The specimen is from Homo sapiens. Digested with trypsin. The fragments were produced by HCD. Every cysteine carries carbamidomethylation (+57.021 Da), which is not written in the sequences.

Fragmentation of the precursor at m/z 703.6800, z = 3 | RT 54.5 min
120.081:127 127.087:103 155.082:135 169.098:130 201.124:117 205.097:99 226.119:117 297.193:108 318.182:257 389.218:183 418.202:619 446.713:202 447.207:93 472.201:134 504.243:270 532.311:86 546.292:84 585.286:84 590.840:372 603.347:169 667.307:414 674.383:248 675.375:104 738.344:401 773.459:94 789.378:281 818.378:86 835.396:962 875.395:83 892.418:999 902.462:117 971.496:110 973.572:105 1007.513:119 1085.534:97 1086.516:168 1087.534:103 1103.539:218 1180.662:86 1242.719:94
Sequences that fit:
1) FGLLDQDLSNIGPAYDNQK selected as M+1 - likely, 70%
2) FGLLDQDLSN[Deamidated]IGPAYDNQK - long shot, 20%
A deamidated peptide is hard to tell from a heavier isotope of the unmodified one.
Protein's organism: Homo sapiens
Annotated peaks (top candidate):
120.081 127 F immonium
127.087 103 int GP-28
155.082 135 int GP
169.098 130 int PA
201.124 117 int LS
205.097 99 b2
226.119 117 int GPA
297.193 108 ?
318.182 257 b3
389.218 183 y3
418.202 619 y7^2
446.713 202 y8^2
447.207 93 ?
472.201 134 int LDQD
504.243 270 y4
532.311 86 ?
546.292 84 b5
585.286 84 ?
590.840 372 ?
603.347 169 ?
667.307 414 y5
674.383 248 ?
675.375 104 ?
738.344 401 y6
773.459 94 ?
789.378 281 b7
818.378 86 ?
835.396 962 y7
875.395 83 y8-17
892.418 999 y8
902.462 117 b8
971.496 110 ?
973.572 105 ?
1007.513 119 ?
1085.534 97 b10-18
1086.516 168 b10-17
1087.534 103 ?
1103.539 218 b10
1180.662 86 ?
1242.719 94 ?